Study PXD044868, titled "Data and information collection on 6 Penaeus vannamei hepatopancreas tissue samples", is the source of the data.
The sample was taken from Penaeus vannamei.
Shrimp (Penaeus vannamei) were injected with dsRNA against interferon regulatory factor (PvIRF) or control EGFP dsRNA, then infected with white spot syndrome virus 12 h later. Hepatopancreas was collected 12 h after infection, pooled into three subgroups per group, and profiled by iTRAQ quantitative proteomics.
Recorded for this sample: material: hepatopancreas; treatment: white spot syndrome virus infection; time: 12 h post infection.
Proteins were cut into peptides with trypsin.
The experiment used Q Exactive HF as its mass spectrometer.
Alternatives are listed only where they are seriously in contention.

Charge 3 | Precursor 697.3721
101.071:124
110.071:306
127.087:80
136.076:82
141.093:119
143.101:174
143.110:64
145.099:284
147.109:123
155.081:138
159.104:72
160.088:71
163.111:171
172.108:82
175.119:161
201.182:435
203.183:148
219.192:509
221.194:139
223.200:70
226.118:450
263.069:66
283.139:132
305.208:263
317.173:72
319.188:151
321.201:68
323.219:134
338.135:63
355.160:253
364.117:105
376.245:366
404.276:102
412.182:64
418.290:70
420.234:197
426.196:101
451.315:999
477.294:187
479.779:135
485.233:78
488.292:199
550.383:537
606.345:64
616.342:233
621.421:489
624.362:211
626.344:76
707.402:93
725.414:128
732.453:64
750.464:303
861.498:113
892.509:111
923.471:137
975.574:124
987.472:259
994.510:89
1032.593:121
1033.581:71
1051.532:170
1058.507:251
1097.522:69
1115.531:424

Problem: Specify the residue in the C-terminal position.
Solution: K = lysine.

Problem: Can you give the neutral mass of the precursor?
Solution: 2089.094 Da [(m/z − 1.00728) × 3].

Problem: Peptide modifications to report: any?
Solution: Yes. Reportable: an iTRAQ 8-plex tag on the N-terminus, oxidation on M5 and an iTRAQ 8-plex tag on K14.

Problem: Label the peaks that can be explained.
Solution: 101.071 (imm(Q)); 127.087 (internal-GP-CO); 155.081 (internal-GP); 226.118 (internal-PQ); 263.069 (internal-M(ox)D); 283.139 (internal-GPQ); 355.160 (internal-PQE); 364.117 (internal-TM(ox)D); 376.245 (b1); 412.182 (internal-GPQE); 426.196 (internal-PQEA); 451.315 (y1); 477.294 (b2); 479.779 (y6-NH3²⁺); 488.292 (y6²⁺); 550.383 (y2); 606.345 (b3-H2O); 621.421 (y3); 624.362 (b3); 707.402 (b4-H2O); 725.414 (b4); 732.453 (y4-H2O); 750.464 (y4); 861.498 (y5-NH3); 923.471 (b6-CH4SO); 975.574 (y6); 987.472 (b6); 994.510 (b7-CH4SO); 1032.593 (y7); 1051.532 (b8-CH4SO); 1058.507 (b7); 1097.522 (b8-H2O); 1115.531 (b8)

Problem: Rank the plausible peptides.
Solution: (itraq8)-ATFTM(ox)DAGPQEAVK(itraq8) [0.99]

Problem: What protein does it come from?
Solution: Valine--tRNA ligase (C7M84_003401, A0A423TN50), residues 232 to 245.